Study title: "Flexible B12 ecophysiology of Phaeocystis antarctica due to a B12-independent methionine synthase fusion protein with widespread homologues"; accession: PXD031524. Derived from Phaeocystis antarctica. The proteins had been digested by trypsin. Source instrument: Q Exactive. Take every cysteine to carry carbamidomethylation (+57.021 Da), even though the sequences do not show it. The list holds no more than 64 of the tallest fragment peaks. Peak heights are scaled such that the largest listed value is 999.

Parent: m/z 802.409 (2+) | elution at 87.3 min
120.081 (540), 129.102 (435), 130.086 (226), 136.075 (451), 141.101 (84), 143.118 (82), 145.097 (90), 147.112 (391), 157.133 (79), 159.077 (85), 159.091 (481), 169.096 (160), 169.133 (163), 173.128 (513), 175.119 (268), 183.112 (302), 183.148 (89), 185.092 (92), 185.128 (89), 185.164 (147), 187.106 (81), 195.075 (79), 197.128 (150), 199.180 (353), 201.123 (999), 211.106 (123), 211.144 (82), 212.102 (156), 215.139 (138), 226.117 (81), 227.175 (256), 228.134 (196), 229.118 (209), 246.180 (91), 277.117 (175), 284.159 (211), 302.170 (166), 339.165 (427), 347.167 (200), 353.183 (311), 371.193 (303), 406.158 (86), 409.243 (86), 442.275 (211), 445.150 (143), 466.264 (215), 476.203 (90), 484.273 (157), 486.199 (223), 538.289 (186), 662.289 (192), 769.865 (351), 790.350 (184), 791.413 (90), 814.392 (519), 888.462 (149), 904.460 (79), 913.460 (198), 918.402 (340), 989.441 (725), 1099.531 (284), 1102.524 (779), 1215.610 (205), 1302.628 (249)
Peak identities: 347.167 [y3], 476.203 [y4], 662.289 [y5], 790.350 [y6], 918.402 [y7], 989.441 [y8], 1102.524 [y9], 1215.610 [y10], 1302.628 [y11], 201.123 [b2], 302.170 [b3], 183.112 [b2-18], 284.159 [b3-18], 371.193 [b4-18], 484.273 [b5-18], 173.128 [a2], 159.091 [immonium W]
Shortlist:
#1 SLTSILAQQWEGRD (confidence 99%)
Modifications: none
Intensity explained: 40%
Organism: Phaeocystis antarctica
Neutral mass: 1602.803 Da